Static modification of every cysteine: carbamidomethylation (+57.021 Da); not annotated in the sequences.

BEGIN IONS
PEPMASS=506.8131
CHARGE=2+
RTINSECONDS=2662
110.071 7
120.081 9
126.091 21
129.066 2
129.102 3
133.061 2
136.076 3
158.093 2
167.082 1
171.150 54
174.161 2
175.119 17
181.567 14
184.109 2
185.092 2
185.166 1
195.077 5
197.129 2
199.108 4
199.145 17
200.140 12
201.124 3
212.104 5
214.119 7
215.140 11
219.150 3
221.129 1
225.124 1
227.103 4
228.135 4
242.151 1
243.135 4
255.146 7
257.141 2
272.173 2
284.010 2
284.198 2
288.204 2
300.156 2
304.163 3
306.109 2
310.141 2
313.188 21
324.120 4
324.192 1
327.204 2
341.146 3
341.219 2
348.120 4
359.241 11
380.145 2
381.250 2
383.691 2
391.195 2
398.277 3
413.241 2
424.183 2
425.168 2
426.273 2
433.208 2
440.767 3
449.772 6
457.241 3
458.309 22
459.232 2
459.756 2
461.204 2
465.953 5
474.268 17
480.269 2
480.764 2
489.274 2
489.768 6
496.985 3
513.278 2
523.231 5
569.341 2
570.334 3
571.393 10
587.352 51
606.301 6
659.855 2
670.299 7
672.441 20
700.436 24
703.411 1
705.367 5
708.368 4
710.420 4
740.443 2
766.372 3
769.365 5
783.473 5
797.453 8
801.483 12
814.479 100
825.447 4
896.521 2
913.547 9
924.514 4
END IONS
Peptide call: VVNILK(+42.01)ER
How sure: very high
Modifications: acetylation on K6
Theoretical neutral mass: 1011.6077 Da
Mass error: +3.9 ppm
Cleavages seen: 7 of 7
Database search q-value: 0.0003
Taxon: Saccharomyces cerevisiae
Observed mass: 1011.612 Da
Stretches of unproven order: none
Peak annotations:
126.091: Imm-K(ac)-NH3
158.093: y1-NH3
171.150: a2
175.119: y1
199.145: b2
200.140: internal-NI-CO
214.119: internal-VN
228.135: internal-NI
284.198: internal-LK(+42.01)
300.156: internal-K(+42.01)E
304.163: y2
313.188: b3
327.204: internal-VNI
341.219: internal-NIL
398.277: a4
413.241: internal-LK(+42.01)E
426.273: b4
457.241: y3-NH3
474.268: y3
569.341: y4-H2O
587.352: y4
700.436: y5
797.453: y6-NH3
814.479: y6
896.521: y7-NH3
913.547: y7

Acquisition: Biological source: Saccharomyces cerevisiae. The study measures how much alanine is wrongly incorporated into yeast proteins when cells express one of 57 alanine tRNAs with altered anticodons. Each strain carries a single-copy plasmid with one tRNA variant under doxycycline induction, and the proteome is analysed by LC-MS/MS to detect substitutions of the codon-specified amino acid by alanine. Protease for the digest: trypsin. Fragmentation by HCD; spectra measured on Orbitrap Eclipse.